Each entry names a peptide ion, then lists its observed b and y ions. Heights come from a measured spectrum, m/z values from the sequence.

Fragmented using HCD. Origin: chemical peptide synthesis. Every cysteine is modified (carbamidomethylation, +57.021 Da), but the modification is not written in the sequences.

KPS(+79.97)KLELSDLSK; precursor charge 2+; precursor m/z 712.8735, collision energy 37
(226.155, 100)(b2) (234.145, 85)(y2) (147.113, 62)(y1) (904.499, 44)(y8) (1032.594, 40)(y9) (347.229, 38)(y3) (791.415, 34)(y7) (549.288, 29)(y5)
(662.372, 27)(y6) (462.256, 14)(y4) (1078.518, 11)(b9) (539.763, 10)(b9^2) (521.248, 6)(b4)

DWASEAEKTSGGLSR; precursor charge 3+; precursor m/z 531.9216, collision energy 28
(646.826, 100)(y13^2) (611.307, 37)(y12^2) (302.114, 22)(b2) (677.358, 12)(y7) (503.270, 9)(y10^2) (567.791, 7)(y11^2) (576.310, 7)(y6) (805.453, 6)(y8)
(489.278, 5)(y5) (373.151, 4)(b3) (403.230, 3)(y8^2) (432.257, 2)(y4) (467.751, 2)(y9^2) (934.495, 2)(y9) (1005.532, 2)(y10)

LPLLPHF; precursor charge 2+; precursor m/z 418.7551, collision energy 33
(400.198, 100)(y3) (362.213, 74)(y6^2) (303.145, 44)(y2) (211.144, 30)(b2) (626.366, 30)(y5) (513.282, 24)(y4) (324.228, 13)(b3) (723.419, 13)(y6)
(166.086, 4)(y1)

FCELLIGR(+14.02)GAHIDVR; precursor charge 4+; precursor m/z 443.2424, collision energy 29
(274.187, 100)(y2) (610.865, 66)(y11^2) (554.323, 49)(y10^2) (667.407, 41)(y12^2) (497.781, 35)(y9^2) (541.631, 17)(y14^3) (407.579, 14)(y11^3) (389.214, 13)(y3)
(445.274, 13)(y12^3) (308.106, 12)(b2) (502.298, 11)(y4) (488.288, 9)(y13^3) (731.928, 8)(y13^2) (175.119, 7)(y1) (369.884, 6)(y10^3) (320.182, 4)(y5^2)
(437.149, 4)(b3) (251.653, 3)(y4^2) (639.357, 3)(y5) (767.416, 3)(y7) (332.190, 2)(y9^3) (550.233, 1)(b4)

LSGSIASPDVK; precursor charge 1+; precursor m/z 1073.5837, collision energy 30
(458.261, 100)(y4) (545.293, 45)(y5) (246.181, 34)(y2) (616.330, 32)(y6) (345.177, 13)(b4) (873.468, 11)(y9) (828.410, 10)(b9) (729.414, 8)(y7)
(927.478, 6)(b10) (960.500, 6)(y10) (361.208, 4)(y3) (816.446, 4)(y8) (529.298, 3)(b6) (147.113, 2)(y1)

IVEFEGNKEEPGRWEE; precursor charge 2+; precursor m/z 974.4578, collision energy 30
(773.358, 100)(y6) (868.382, 53)(y14^2) (803.860, 42)(y13^2) (1330.602, 40)(y11) (1031.443, 36)(y8) (213.160, 35)(b2) (342.202, 32)(b3) (902.400, 30)(y7)
(1175.558, 25)(b10) (917.916, 23)(y15^2) (1159.538, 17)(y9) (1459.645, 17)(y12) (730.326, 14)(y12^2) (900.931, 13)(b15^2) (1046.515, 13)(b9) (1273.581, 12)(y10)
(665.805, 10)(y11^2) (743.370, 10)(b13^2) (1606.713, 10)(y13) (489.271, 8)(b4) (1735.756, 7)(y14) (676.305, 6)(y5) (618.313, 5)(b5) (836.410, 4)(b14^2)
(463.182, 3)(y3) (619.283, 3)(y4) (675.335, 3)(b6) (789.378, 3)(b7) (917.473, 3)(b8) (148.060, 2)(y1) (580.273, 2)(y9^2) (1485.733, 2)(b13)

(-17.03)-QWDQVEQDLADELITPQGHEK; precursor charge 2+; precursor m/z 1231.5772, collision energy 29
(695.347, 100)(y6) (796.395, 73)(y7) (640.273, 64)(b5) (541.204, 48)(b4) (1012.401, 25)(b8) (1337.670, 25)(y12) (769.315, 22)(b6) (1266.632, 22)(y11)
(909.479, 20)(y8) (1151.605, 17)(y10) (413.146, 15)(b3) (1022.563, 15)(y9) (1125.485, 14)(b9) (1450.754, 13)(y13) (1565.781, 13)(y14) (470.236, 11)(y4)
(1822.882, 11)(y16) (1196.522, 10)(b10) (897.374, 7)(b7) (961.479, 6)(y17^2) (1693.839, 6)(y15) (413.214, 5)(y3) (911.945, 5)(y16^2) (276.155, 4)(y2)
(1025.508, 4)(y18^2) (298.119, 3)(b2) (847.423, 3)(y15^2) (1440.591, 3)(b12) (147.113, 2)(y1) (598.294, 2)(y5) (1311.549, 2)(b11) (1921.950, 2)(y17)
(1083.021, 1)(y19^2) (1767.807, 1)(b15)

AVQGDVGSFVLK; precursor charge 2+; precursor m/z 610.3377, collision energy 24
(525.285, 100)(y10^2) (921.504, 94)(y9) (1049.563, 49)(y10) (650.387, 44)(y6) (171.113, 31)(b2) (299.171, 29)(b3) (749.456, 16)(y7) (864.483, 14)(y8)
(260.197, 9)(y2) (147.113, 8)(y1) (570.288, 8)(b6) (574.819, 8)(y11^2) (471.220, 7)(b5) (593.366, 6)(y5) (356.193, 4)(b4) (960.479, 4)(b10)
(359.265, 3)(y3) (506.334, 3)(y4) (861.410, 2)(b9) (1073.563, 2)(b11) (714.342, 1)(b8)

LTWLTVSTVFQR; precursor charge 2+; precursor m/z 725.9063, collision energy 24
(937.510, 100)(y8) (737.394, 75)(y6) (836.462, 41)(y7) (1050.594, 32)(y9) (401.218, 31)(b3) (618.840, 24)(y10^2) (450.246, 17)(y3) (650.362, 17)(y5)
(514.302, 14)(b4) (1236.674, 14)(y10) (215.139, 9)(b2) (549.314, 8)(y4) (615.350, 8)(b5) (303.178, 6)(y2) (175.119, 5)(y1) (714.419, 4)(b6)
(669.364, 2)(y11^2) (801.451, 2)(b7)

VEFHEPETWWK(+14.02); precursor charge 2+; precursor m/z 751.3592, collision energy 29
(860.430, 100)(y6) (637.304, 50)(y9^2) (989.473, 45)(y7) (563.769, 37)(y8^2) (642.288, 36)(b5) (1126.532, 21)(y8) (513.246, 16)(b4) (701.825, 15)(y10^2)
(229.118, 12)(b2) (1273.600, 11)(y9) (634.335, 6)(y4) (161.128, 5)(y1) (347.208, 4)(y2)

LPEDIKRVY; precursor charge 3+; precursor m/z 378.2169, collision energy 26
(510.280, 100)(y8^2) (339.719, 25)(y5^2) (461.753, 8)(y7^2) (455.214, 6)(b4) (565.346, 6)(y4) (793.457, 6)(y6) (437.251, 4)(y3) (397.232, 3)(y6^2)
(922.499, 3)(y7) (678.430, 2)(y5) (182.081, 1)(y1)

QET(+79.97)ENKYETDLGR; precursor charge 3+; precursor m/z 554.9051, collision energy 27
(561.299, 100)(y5) (690.342, 63)(y6) (345.224, 42)(y3) (460.251, 40)(y4) (548.275, 39)(y9^2) (853.405, 27)(y7) (232.140, 23)(y2) (612.796, 17)(y10^2)
(258.108, 11)(b2) (281.153, 10)(y5^2) (491.254, 10)(y8^2) (175.119, 8)(y1) (703.303, 8)(y11^2) (427.206, 7)(y7^2)

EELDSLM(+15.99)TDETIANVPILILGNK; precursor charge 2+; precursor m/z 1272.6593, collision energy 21
(867.566, 100)(y8) (1151.715, 50)(y11) (431.261, 41)(y4) (1677.752, 33)(b15) (318.177, 20)(y3) (1080.678, 20)(y10) (544.345, 15)(y5) (966.635, 15)(y9)
(657.429, 14)(y6) (1365.846, 14)(y13) (1393.604, 13)(b12) (1179.472, 9)(b10) (1280.520, 9)(b11) (1464.641, 9)(b13) (1710.964, 9)(y16) (834.355, 8)(b7)
(1143.617, 8)(y21^2) (1609.916, 8)(y15) (687.320, 7)(b6) (1494.889, 7)(y14) (1050.430, 6)(b9) (1578.684, 6)(b14) (1029.561, 5)(y19^2) (935.403, 4)(b8)
(1087.075, 4)(y20^2) (1887.889, 4)(b17) (261.156, 3)(y2) (574.235, 2)(b5) (770.513, 2)(y7)